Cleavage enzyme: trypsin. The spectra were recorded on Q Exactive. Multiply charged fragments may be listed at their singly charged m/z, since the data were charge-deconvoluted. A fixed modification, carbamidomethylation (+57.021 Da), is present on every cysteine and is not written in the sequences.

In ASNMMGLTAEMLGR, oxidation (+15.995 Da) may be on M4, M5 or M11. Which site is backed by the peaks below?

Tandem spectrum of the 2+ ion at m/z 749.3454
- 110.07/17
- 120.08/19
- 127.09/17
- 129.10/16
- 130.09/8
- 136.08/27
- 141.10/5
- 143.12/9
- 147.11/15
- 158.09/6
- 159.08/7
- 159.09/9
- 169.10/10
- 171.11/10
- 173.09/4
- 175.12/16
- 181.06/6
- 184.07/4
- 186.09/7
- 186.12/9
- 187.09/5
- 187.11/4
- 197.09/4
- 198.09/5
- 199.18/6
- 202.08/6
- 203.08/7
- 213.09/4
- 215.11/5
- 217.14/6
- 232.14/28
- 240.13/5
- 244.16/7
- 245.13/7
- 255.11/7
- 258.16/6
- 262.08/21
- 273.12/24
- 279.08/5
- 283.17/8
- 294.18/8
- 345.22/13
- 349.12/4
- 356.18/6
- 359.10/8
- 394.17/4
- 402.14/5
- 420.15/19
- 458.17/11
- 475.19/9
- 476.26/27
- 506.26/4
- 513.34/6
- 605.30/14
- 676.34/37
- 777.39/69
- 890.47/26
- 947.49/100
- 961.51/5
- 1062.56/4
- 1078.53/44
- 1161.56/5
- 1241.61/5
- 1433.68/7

The site that agrees with b4 at 420.15 and y10 at 1078.53 is M4 and not M5. On the basis of y7 at 777.39, y9 at 947.49 and y10 at 1078.53, the site that fits is M4, not M11. The peptide is ASNM[+15.9949]MGLTAEMLGR; the site is M4.

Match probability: 0.99
Peaks accounted for:
y1: 175.12
y2: 232.14
y3: 345.22
y4: 476.26
y5: 605.30
y6: 676.34
y7: 777.39
y8: 890.47
y9: 947.49
y10: 1078.53
b2: 159.08
b3: 273.12
b4: 420.15
y1-NH3: 158.09
y2-NH3: 215.11
b3-H2O: 255.11
b4-H2O: 402.14
a3: 245.13
GL-CO internal: 143.12
GL internal: 171.11
TA internal: 173.09
SN-H2O internal: 184.07
SN internal: 202.08
NM[+15.9949] internal: 262.08
M[+15.9949]M internal: 279.08
SNM[+15.9949] internal: 349.12